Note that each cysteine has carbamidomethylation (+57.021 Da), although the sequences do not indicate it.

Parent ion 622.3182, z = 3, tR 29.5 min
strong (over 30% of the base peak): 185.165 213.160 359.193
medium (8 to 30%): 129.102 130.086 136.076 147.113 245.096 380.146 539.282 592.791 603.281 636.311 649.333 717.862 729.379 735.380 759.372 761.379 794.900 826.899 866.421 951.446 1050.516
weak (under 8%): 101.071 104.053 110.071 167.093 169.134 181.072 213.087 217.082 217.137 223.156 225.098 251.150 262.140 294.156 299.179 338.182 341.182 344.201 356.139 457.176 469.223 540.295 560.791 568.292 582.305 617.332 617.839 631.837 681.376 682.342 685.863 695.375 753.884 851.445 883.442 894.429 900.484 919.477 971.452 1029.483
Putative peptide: VLMSHLGRPDGVPM[Oxidation]PDK, 99%
Modifications: oxidation on M14
Monoisotopic mass: 1863.9335 Da
Error: -0.4 ppm
Intensity explained: 77%
Precursor neutral mass: 1863.933 Da
Stretches of unproven order: G7-R8, P9-D10, P13-M14
Fragment assignments: 104.053 is M immonium | 110.071 is H immonium | 129.102 is y1-H2O | 130.086 is y1-NH3 | 147.113 is y1 | 185.165 is a2 | 213.087 is PD internal | 213.160 is b2 | 223.156 is HL-CO internal | 225.098 is SH internal | 245.096 is PM[Oxidation] internal | 251.150 is HL internal | 262.140 is y2 | 338.182 is SHL internal | 341.182 is y3-H2O | 344.201 is b3 | 356.139 is MSH internal | 359.193 is y3 | 457.176 is PM[Oxidation]PD internal | 469.223 is LMSH internal | 539.282 is y5-CH4SO | 540.295 is a5 | 560.791 is y11-CH4SO++ | 568.292 is b5 | 582.305 is b11++ | 592.791 is y11++ | 603.281 is y5 | 617.332 is y12-CH4SO++ | 617.839 is y12-CH4SO++ M+1 | 631.837 is b12++ | 649.333 is y12++ | 681.376 is b6 | 685.863 is y13-CH4SO++ | 695.375 is y7-CH4SO | 717.862 is y13++ | 729.379 is y14-CH4SO++ | 753.884 is b14++ | 759.372 is y7 | 761.379 is y14++ | 794.900 is y15-CH4SO++ | 826.899 is y15++ | 851.445 is y16-CH4SO++ | 883.442 is y16++ | 971.452 is y9

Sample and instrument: The sample analysed here came from Homo sapiens. Frag. method: HCD.